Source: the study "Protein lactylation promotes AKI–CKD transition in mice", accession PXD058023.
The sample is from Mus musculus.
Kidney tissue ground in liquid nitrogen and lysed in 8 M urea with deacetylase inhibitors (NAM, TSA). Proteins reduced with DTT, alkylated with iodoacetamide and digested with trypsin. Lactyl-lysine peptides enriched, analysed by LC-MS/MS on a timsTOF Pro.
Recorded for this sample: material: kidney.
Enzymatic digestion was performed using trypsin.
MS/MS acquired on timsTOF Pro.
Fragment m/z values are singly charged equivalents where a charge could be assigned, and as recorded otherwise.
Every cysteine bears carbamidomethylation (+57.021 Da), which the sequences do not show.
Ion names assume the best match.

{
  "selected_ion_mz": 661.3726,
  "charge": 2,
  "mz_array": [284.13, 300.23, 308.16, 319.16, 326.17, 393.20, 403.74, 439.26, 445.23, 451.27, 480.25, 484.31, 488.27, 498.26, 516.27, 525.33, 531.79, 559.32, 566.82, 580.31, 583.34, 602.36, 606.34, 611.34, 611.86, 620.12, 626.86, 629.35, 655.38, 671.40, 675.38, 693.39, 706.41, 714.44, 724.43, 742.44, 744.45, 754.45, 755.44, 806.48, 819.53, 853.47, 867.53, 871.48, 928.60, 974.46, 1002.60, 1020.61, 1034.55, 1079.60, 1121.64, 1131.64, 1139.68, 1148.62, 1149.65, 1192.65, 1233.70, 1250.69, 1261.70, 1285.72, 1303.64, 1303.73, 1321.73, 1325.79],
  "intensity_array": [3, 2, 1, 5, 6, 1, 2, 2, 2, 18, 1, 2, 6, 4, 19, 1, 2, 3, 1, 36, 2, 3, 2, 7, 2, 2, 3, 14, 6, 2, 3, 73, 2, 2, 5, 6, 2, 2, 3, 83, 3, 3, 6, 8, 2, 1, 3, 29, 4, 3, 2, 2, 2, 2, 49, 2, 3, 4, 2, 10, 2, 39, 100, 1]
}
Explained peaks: 451.27 (y3 +YLR), 580.31 (y4 +E), 693.39 (y5 +L), 806.48 (y6 +L), 403.74 (y6 2+), 1020.61 (y7 +K[+86.0368]), 1149.65 (y8 +E), 1250.69 (y9 +T), 516.27 (b4), 629.35 (b5 +L), 742.44 (b6 +L), 871.48 (b7 +E), 1034.55 (b8 +Y), 675.38 (y5-H2O), 1002.60 (y7-H2O), 1131.64 (y8-H2O), 566.82 (y8-NH3 2+), 284.13 (b3-H2O), 498.26 (b4-H2O), 611.34 (b5-H2O), 724.43 (b6-H2O), 853.47 (b7-H2O), 714.44 (a6), 1321.73 (precursor), 445.23 (int. TEK[+86.0368])
Top candidate: ATEK[+86.0368]LLEYLR
Confidence: fairly high
PTMs: hydroxyisobutyrylation on K4
Elemental formula: C60H100N14O19
Calculated monoisotopic mass: 1320.7289 Da
Precursor error: +1.3 ppm
Share of listed intensity explained: 77%
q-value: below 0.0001
Taxon: Mus musculus
Precursor neutral mass: 1320.731 Da
Order not fixed by the main ion series: L9-R10